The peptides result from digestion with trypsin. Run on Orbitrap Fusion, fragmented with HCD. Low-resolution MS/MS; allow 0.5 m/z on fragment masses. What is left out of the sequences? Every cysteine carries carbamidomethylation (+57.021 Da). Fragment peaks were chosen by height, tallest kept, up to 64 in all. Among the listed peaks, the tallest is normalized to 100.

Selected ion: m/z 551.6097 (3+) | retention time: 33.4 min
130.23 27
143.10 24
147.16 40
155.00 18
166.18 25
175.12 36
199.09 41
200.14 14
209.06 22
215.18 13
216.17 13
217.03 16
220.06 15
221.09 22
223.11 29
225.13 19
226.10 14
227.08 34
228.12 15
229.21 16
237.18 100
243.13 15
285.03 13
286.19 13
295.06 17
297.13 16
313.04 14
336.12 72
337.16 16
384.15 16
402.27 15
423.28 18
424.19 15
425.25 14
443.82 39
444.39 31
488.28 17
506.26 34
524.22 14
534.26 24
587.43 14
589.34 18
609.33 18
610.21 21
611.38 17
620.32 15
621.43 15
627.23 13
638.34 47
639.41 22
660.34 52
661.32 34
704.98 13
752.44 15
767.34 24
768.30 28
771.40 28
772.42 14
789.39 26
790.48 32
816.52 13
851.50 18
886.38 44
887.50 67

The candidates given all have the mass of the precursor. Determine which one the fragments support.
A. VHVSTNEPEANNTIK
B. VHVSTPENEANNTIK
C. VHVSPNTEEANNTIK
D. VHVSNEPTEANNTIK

Answer A: VHVSTNEPEANNTIK. Matched b and y ions: 15 for A, 11 for B, 9 for C and 9 for D.

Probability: 0.99
Assignments:
237.18: b2
336.12: b3
660.34: y6
638.34: b6
886.38: y8
147.16: y1
443.82: y8^2+
506.26: b5-H2O
789.39: y7
767.34: b7
209.06: a2
639.41: b6 isotope
423.28: b4
589.34: y5
384.15: b7^2+
243.13: y2-NH3
620.32: b6-H2O
524.22: b5